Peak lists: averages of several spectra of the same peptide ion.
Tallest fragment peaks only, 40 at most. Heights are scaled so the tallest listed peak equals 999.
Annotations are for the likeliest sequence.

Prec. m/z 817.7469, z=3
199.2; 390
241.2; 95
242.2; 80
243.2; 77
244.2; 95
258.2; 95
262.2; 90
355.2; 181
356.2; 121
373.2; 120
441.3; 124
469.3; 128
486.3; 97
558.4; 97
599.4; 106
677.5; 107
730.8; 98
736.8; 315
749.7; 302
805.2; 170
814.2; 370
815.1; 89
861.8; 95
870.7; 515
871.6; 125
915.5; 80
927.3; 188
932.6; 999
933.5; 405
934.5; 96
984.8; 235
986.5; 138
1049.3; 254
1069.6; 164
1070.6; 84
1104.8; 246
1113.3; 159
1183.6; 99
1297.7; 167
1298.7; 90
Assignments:
y2: 262.2
y6: 677.5
y9: 932.6
y10: 1069.6
y11: 1183.6
y12: 1297.7
y14 2+: 749.7
y15 2+: 814.2
y16 2+: 870.7
y17 2+: 927.3
y18 2+: 984.8
y19 2+: 1049.3
y20 2+: 1113.3
b3: 355.2
b5: 599.4
y2-H2O: 244.2
y9-NH3: 915.5
a2: 199.2
y9 iso1: 933.5
y10 iso1: 1070.6
y12 iso1: 1298.7
Proposed peptides: {"IIQEDIIETVNNHPSAGWTASR": 0.99}
Chemical formula: C106H167N31O36
Calculated monoisotopic mass: 2450.2190 Da
Matched intensity: 68%
Bond coverage: 13 of 21
Order taken from the database: T9-V10, P14-A16, G17-A20, S21-R22

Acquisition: Sample source (organism): Zea mays. Method used for fragmentation: HCD. Fragment tolerance: 0.5 m/z.